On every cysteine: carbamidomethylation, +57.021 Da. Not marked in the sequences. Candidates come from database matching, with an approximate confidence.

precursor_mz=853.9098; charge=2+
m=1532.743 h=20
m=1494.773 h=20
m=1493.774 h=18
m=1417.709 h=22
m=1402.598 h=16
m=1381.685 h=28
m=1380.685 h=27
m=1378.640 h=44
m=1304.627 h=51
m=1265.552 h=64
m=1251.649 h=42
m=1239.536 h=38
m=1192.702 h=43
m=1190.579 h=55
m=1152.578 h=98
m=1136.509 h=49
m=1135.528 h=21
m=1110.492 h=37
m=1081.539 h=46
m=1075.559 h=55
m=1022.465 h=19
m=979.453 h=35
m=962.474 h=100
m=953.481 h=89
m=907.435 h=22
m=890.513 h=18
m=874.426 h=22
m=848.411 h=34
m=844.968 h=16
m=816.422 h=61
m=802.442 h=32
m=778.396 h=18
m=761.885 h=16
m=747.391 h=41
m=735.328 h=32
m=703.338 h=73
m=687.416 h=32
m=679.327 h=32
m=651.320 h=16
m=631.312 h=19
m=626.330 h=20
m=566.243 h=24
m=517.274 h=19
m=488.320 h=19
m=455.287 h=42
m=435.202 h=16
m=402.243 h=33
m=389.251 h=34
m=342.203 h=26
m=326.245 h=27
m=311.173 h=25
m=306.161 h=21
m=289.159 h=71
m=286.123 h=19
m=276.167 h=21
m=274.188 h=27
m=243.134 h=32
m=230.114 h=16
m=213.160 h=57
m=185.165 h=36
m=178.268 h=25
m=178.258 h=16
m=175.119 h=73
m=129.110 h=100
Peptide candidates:
  VTQLENDQ[Deamidated]VLMEMR - 99%
Mods: deamidation on Q8; Precursor error: +2.1 ppm; Intensity explained: 17%; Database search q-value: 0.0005; Source protein: DnaK suppressor protein (RHE_PC00110, Q2K1F6); Taxon: Rhizobium etli; Observed mass: 1705.805 Da
Interpreted peaks:
m=1532.743 h=20 <?>
m=1494.773 h=20 <?>
m=1493.774 h=18 <?>
m=1417.709 h=22 <?>
m=1402.598 h=16 <?>
m=1381.685 h=28 <?>
m=1380.685 h=27 <?>
m=1378.640 h=44 <y11+>
m=1304.627 h=51 <?>
m=1265.552 h=64 <y10+>
m=1251.649 h=42 <?>
m=1239.536 h=38 <?>
m=1192.702 h=43 <?>
m=1190.579 h=55 <?>
m=1152.578 h=98 <?>
m=1136.509 h=49 <y9+>
m=1135.528 h=21 <?>
m=1110.492 h=37 <?>
m=1081.539 h=46 <?>
m=1075.559 h=55 <?>
m=1022.465 h=19 <y8+>
m=979.453 h=35 <?>
m=962.474 h=100 <?>
m=953.481 h=89 <?>
m=907.435 h=22 <y7+>
m=890.513 h=18 <?>
m=874.426 h=22 <?>
m=848.411 h=34 <?>
m=844.968 h=16 <?>
m=816.422 h=61 <?>
m=802.442 h=32 <?>
m=778.396 h=18 <y6+>
m=761.885 h=16 <?>
m=747.391 h=41 <?>
m=735.328 h=32 <?>
m=703.338 h=73 <?>
m=687.416 h=32 <?>
m=679.327 h=32 <y5+>
m=651.320 h=16 <?>
m=631.312 h=19 <?>
m=626.330 h=20 <?>
m=566.243 h=24 <y4+>
m=517.274 h=19 <?>
m=488.320 h=19 <?>
m=455.287 h=42 <?>
m=435.202 h=16 <y3+>
m=402.243 h=33 <?>
m=389.251 h=34 <?>
m=342.203 h=26 <?>
m=326.245 h=27 <?>
m=311.173 h=25 <b3-H2O+>
m=306.161 h=21 <y2+>
m=289.159 h=71 <?>
m=286.123 h=19 <?>
m=276.167 h=21 <?>
m=274.188 h=27 <?>
m=243.134 h=32 <?>
m=230.114 h=16 <?>
m=213.160 h=57 <?>
m=185.165 h=36 <?>
m=178.268 h=25 <?>
m=178.258 h=16 <?>
m=175.119 h=73 <y1+>
m=129.110 h=100 <?>

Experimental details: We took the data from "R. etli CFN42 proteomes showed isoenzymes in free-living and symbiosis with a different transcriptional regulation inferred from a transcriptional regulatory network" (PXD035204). The sample was taken from Rhizobium etli CFN 42. The sample: strain: CFN42; material: free-living cells; setting: free-living culture; time: 6 h growth; medium: minimal medium with ammonium chloride and succinate. Digestion of the proteins employed trypsin. Note that the data were acquired on LTQ with HCD fragmentation.